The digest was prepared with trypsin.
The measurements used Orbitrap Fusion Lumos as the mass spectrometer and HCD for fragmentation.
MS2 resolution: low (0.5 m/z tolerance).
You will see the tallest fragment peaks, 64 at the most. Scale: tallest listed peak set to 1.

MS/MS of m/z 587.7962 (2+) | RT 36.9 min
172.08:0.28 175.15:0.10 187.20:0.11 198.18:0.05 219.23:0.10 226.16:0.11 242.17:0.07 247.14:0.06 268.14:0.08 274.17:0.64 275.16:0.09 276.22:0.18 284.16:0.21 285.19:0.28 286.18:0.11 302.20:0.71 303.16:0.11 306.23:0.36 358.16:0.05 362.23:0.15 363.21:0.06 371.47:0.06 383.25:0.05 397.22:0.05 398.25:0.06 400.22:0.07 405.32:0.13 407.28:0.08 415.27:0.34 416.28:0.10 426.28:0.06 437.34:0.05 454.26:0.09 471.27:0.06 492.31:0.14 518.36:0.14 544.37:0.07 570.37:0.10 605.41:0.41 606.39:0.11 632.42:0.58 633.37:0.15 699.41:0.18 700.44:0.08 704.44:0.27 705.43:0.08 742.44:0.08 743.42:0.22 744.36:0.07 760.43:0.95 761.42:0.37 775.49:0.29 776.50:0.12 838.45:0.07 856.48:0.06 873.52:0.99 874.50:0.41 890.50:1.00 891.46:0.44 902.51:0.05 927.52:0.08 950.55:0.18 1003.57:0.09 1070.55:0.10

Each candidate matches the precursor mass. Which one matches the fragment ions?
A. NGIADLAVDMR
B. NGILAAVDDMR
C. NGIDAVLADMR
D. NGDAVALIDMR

Answer: C

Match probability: 0.98
Peak annotations: y1 (175.15) | y2 (306.23) | y4 (492.31) | y5 (605.41) | y6 (704.44) | y7 (775.49) | y8 (890.50) | y9 (1003.57) | b2 (172.08) | b3 (285.19) | b4 (400.22) | b5 (471.27) | b6 (570.37) | y8-NH3 (873.52) | b3-NH3 (268.14) | b4-NH3 (383.25) | b5-NH3 (454.26) | y5+i (606.39) | y6+i (705.43) | y7+i (776.50) | y8-NH3+i (874.50) | y8+i (891.46)